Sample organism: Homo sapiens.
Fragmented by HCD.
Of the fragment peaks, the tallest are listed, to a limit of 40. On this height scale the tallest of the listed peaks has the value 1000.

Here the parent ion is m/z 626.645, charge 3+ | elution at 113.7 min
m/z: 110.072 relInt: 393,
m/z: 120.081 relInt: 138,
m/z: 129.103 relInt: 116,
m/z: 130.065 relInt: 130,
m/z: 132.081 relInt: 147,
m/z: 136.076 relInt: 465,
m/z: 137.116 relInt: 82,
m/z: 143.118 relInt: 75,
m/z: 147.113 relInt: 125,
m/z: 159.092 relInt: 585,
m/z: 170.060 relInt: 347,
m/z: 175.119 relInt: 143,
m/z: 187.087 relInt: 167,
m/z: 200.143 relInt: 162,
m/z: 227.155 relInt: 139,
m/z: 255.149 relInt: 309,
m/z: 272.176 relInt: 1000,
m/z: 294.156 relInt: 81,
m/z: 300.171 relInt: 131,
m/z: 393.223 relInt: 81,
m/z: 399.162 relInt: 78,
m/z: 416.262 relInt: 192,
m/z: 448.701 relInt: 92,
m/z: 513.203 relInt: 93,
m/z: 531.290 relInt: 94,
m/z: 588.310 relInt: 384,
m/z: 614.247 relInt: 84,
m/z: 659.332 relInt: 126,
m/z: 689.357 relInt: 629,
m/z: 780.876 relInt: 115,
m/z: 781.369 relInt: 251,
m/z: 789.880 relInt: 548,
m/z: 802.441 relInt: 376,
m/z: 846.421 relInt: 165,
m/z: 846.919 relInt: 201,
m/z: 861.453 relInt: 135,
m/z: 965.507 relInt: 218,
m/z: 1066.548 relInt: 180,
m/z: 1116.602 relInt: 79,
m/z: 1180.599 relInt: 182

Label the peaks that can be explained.
Imm-H (110.072) | Imm-Y (136.076) | Imm-W (159.092) | y1 (175.119) | a2 (272.176) | b2 (300.171) | internal SSSH (399.162) | y3 (416.262) | b8-NH3(2+) (448.701) | y4 (531.290) | y5 (588.310) | y11(2+) (659.332) | y6 (689.357) | y14-H2O(2+) (780.876) | y14-NH3(2+) (781.369) | y14(2+) (789.880) | y7 (802.441) | y15(2+) (846.421) | y15(2+) M+1 (846.919) | y8 (965.507) | y9 (1066.548) | y10 (1180.599)

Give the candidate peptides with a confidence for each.
WISSSHNTYLTGDQLR - near certain, 99%

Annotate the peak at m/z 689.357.
The m/z 689.357 peak is y6, meaning the last 6 residues (TGDQLR), charge 1+.

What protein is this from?
1-phosphatidylinositol 4,5-bisphosphate phosphodiesterase gamma-2 (PLCG2, P16885), residues 322 to 337.